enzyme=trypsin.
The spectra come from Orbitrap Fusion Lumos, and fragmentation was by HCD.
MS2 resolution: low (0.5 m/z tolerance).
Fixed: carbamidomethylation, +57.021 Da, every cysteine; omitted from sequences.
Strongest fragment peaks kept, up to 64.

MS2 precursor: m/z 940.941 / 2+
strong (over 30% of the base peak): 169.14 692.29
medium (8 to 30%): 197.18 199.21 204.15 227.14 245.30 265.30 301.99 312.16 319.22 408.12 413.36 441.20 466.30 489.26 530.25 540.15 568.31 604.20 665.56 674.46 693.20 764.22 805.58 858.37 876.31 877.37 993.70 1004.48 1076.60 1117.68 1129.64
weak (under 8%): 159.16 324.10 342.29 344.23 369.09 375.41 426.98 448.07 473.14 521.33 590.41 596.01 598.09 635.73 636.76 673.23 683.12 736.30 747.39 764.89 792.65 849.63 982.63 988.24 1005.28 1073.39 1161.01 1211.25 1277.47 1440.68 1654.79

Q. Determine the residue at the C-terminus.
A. Lysine, K.

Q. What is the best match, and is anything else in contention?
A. PVDEYCIQALPEFDGK (very high)

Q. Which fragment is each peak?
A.
169.14: a2
197.18: b2
204.15: y2
312.16: b3
319.22: y3
413.36: a4
441.20: b4
466.30: y4
604.20: b5
674.46: y6-18
692.29: y6
693.20: y6 isotope
736.30: a6
764.22: b6
805.58: y7
858.37: y8-18
876.31: y8
988.24: b8-17
1004.48: y9
1076.60: b9
1117.68: y10
1277.47: y11
1440.68: y12